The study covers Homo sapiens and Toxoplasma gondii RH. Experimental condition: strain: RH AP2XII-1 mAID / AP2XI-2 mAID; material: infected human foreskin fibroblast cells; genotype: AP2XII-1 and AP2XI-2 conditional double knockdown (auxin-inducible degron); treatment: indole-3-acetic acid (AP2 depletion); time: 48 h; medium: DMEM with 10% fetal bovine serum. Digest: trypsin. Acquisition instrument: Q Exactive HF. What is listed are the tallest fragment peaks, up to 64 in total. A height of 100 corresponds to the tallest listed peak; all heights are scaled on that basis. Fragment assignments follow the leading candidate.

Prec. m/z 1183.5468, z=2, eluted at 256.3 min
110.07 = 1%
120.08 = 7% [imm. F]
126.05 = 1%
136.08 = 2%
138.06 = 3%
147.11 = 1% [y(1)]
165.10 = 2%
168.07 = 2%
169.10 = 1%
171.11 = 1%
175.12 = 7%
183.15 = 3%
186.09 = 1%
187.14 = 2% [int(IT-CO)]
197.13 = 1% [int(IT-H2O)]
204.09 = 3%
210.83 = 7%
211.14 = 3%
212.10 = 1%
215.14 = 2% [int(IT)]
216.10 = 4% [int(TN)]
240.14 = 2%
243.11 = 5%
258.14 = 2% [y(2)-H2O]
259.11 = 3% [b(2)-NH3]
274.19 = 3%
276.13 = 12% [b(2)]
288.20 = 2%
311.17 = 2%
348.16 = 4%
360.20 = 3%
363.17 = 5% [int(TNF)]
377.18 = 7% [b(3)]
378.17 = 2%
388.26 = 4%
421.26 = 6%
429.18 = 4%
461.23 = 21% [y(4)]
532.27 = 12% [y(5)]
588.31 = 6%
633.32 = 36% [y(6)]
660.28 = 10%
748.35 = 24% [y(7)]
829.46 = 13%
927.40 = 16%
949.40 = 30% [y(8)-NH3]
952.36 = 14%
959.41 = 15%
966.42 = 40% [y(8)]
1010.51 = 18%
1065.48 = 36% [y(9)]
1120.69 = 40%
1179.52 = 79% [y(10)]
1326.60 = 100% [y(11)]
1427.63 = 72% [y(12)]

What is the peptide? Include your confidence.
FQTNFGMITFNVW(diox)DTAGQEK (prob. 90%)

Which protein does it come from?
GTP-binding nuclear protein (TGVEG_248340, A0A125YV47, Toxoplasma gondii), residues 66 to 85; the same sequence is also encoded elsewhere (other genes: 1).

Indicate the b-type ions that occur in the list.
b2 and b3.

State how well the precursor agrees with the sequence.
By calculation the m/z is 1183.5415, which means an error of +4.5 ppm.